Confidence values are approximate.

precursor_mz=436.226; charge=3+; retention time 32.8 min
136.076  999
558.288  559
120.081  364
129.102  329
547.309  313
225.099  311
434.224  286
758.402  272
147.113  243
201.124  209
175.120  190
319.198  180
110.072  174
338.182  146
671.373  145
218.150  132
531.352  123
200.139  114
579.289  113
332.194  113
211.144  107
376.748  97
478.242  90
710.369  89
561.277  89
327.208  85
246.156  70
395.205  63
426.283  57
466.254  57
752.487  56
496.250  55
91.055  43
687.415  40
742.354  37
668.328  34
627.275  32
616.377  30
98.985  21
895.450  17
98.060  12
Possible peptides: {"SHLGTTYLDTAK": "very high"}
Share of listed intensity explained: 60%
Bond coverage: 10 of 11
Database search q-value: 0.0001
From protein: Integrator complex subunit 6 (Ints6, Q6PCM2)
Residues: 18-29
Precursor neutral mass: 1305.656 Da
Residues the ladder does not order: S1-H2
Fragment annotation:
- 147.113: y(1)
- 218.150: y(2)
- 319.198: y(3)
- 434.224: y(4)
- 547.309: y(5)
- 710.369: y(6)
- 225.099: b(2)
- 338.182: b(3)
- 395.205: b(4)
- 496.250: b(5)
- 129.102: y(1)-18
- 200.139: y(2)-18
- 201.124: y(2)-17
- 478.242: b(5)-18
- 579.289: b(6)-18
- 742.354: b(7)-18
- 110.072: H immonium
- 136.076: Y immonium

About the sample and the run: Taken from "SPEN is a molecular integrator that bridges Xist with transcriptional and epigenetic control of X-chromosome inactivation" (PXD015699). This sample is of Mus musculus origin. Proteolysis was carried out with trypsin. Mass spectrometer: Q Exactive HF-X. Fragmentation method: HCD.